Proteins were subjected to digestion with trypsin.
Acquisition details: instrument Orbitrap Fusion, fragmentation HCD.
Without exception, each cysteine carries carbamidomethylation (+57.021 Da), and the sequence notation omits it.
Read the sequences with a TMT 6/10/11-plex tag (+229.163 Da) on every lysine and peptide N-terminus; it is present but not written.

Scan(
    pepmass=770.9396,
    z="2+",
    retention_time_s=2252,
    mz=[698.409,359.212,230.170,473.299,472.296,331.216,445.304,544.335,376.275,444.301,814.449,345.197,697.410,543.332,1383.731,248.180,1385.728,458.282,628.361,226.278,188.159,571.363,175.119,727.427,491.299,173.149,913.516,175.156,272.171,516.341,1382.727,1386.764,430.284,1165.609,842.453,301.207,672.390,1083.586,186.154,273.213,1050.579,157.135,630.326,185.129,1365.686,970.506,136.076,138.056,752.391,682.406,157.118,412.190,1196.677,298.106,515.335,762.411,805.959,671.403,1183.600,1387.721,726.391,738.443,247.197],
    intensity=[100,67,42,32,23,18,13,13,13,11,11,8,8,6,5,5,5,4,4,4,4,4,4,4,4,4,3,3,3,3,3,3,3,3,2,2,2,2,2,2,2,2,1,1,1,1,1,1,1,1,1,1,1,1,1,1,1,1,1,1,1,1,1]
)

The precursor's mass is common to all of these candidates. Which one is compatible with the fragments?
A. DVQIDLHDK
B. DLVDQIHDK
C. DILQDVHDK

DILQDVHDK, choice C.

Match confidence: 99%
Annotation: 230.17 tag ion; 345.20 b1; 376.28 y1; 430.28 a2; 458.28 b2; 491.30 y2; 571.36 b3; 628.36 y3; 727.43 y4; 814.45 b5; 842.45 y5; 913.52 b6; 970.51 y6; 1050.58 b7; 1083.59 y7; 1165.61 b8; 1196.68 y8